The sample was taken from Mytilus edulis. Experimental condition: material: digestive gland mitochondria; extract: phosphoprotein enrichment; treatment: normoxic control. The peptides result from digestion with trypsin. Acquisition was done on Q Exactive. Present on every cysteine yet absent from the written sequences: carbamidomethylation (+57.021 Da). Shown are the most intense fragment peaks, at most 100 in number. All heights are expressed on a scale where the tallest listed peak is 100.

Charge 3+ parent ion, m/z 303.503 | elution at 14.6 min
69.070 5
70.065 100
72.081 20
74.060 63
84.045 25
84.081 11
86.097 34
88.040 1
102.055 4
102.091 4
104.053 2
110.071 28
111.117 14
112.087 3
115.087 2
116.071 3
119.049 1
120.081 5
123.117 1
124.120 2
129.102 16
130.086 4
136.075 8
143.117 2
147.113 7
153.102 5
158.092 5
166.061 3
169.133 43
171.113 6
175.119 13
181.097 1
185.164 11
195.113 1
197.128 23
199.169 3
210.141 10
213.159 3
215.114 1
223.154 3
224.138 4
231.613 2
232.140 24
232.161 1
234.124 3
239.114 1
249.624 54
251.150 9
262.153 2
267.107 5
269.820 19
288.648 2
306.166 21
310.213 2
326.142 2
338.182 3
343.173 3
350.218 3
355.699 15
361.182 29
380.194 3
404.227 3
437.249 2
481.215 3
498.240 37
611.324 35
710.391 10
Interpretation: TPVLHEGR (99%)
Modified residues: none
Monoisotopic mass: 907.4876 Da
Share of listed intensity explained: 83%
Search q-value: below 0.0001
Taxon: Mytilus edulis
Measured neutral mass: 907.487 Da
What each peak is:
- imm. P, 70.065
- imm. V, 72.081
- a(1), 74.060
- imm. E-H2O, 84.045
- imm. L/I, 86.097
- imm. E, 102.055
- imm. H, 110.071
- imm. R-NH3, 112.087
- y(1)-NH3, 158.092
- internal PV-CO, 169.133
- a(2), 171.113
- y(1), 175.119
- y(3)^2, 181.097
- internal VL-CO, 185.164
- internal PV, 197.128
- internal VL, 213.159
- y(2)-NH3, 215.114
- internal LH-CO, 223.154
- y(2), 232.140
- internal HE-CO, 239.114
- y(4)^2, 249.624
- internal LH, 251.150
- internal HE, 267.107
- y(7)^3, 269.820
- y(5)^2, 306.166
- internal PVL, 310.213
- y(3)-H2O, 343.173
- internal VLH, 350.218
- y(6)^2, 355.699
- y(3), 361.182
- internal LHE, 380.194
- y(7)^2, 404.227
- y(4)-NH3, 481.215
- y(4), 498.240
- y(5), 611.324
- y(6), 710.391